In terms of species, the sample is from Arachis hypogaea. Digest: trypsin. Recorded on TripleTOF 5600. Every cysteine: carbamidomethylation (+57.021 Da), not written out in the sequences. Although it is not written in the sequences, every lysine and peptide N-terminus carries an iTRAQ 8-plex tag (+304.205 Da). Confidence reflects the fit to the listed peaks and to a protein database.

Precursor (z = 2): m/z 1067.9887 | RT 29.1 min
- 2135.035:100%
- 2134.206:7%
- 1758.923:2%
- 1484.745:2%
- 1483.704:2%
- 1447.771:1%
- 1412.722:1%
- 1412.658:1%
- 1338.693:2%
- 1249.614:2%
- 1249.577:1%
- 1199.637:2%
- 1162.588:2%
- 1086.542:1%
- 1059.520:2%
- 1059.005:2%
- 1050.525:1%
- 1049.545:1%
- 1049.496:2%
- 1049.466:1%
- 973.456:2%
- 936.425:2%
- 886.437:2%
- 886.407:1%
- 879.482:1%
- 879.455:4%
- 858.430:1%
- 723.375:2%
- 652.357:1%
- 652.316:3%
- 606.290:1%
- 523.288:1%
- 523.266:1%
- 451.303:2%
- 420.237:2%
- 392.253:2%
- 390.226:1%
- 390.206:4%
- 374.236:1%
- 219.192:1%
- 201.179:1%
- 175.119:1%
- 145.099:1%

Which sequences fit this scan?
* SMEAYSLLSNETDASGR | almost certain, 99%

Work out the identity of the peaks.
175.119 y1+ +R | 390.206 y4+ +ASG | 606.290 y6+ +TD | 936.425 y9+ +SNE | 1049.496 y10+ +L | 1162.588 y11+ +L | 1249.614 y12+ +S | 1412.658 y13+ +Y | 1483.704 y14+ +A | 392.253 b1+ +S | 523.288 b2+ +M | 652.316 b3+ +E | 723.375 b4+ +A | 886.437 b5+ +Y | 973.456 b6+ +S | 1086.542 b7+ +L | 1199.637 b8+ +L | 1059.005 p-H2O++ | 1059.520 p-NH3++ | 2135.035 p+

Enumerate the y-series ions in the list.
y1, y4, y6, y9, y10, y11, y12, y13 and y14.